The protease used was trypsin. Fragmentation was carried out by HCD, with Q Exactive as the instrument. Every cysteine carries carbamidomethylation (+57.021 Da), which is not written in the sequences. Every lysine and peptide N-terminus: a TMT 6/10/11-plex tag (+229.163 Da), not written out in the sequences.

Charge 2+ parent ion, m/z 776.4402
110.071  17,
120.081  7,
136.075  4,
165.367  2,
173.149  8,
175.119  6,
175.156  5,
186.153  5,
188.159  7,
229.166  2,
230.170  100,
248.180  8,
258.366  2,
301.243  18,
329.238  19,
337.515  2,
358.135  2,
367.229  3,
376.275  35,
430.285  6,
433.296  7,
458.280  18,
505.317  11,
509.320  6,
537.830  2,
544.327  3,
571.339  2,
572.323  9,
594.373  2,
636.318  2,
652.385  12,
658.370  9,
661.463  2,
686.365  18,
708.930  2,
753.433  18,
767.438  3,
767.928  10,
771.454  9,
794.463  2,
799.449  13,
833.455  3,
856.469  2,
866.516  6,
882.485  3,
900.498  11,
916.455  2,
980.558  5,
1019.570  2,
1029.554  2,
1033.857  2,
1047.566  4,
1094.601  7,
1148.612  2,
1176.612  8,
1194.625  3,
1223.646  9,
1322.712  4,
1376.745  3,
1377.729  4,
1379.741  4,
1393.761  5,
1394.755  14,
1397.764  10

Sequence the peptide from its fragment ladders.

The precursor has m/z 776.4402 and charge 2+, which gives a neutral mass of 1550.866 Da.

The y-ion series, read from the C-terminus, with a start of 19.018 (water plus a proton):
y1 376.275: +357.257 = K(+229.16)
y2 505.317: +129.042 = E
y3 652.385: +147.068 = F
y4 753.433: +101.048 = T
y5 866.516: +113.083 = L/I
y6 980.558: +114.042 = N
y7 1094.601: +114.043 = N
y8 1223.646: +129.045 = E
From the last y ion up to MH+: 328.23 = V with the terminal +229.16

b ions in order from the N-terminus, measured from a proton (1.007):
b1 329.238: +328.231 = V with the terminal +229.16
b2 458.280: +129.042 = E
b3 572.323: +114.043 = N
b4 686.365: +114.042 = N
b5 799.449: +113.084 = L/I
b6 900.498: +101.049 = T
b7 1047.566: +147.068 = F
b8 1176.612: +129.046 = E
Remainder from the last b ion to MH+ minus water: 357.25 = K(+229.16)

The spectrum matches VENNLTFEK, whose calculated mass is 1550.871 Da. These steps cannot tell L from I.

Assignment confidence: 99%
Peak identities: {"230.170": "cleaved tag", "376.275": "y_1", "329.238": "b_1", "686.365": "b_4", "753.433": "y_4", "301.243": "a_1", "458.280": "b_2", "799.449": "b_5", "652.385": "y_3", "505.317": "y_2", "900.498": "b_6", "767.928": "precursor-NH3++", "1223.646": "y_8", "771.454": "a_5", "572.323": "b_3", "658.370": "a_4", "1176.612": "b_8", "1094.601": "y_7", "120.081": "imm. F", "866.516": "y_5", "430.285": "a_2", "980.558": "y_6", "1047.566": "b_7", "767.438": "precursor-H2O++", "882.485": "b_6-H2O", "544.327": "a_3", "1029.554": "b_7-H2O", "1019.570": "a_7", "358.135": "int(ENN)", "1148.612": "a_8"}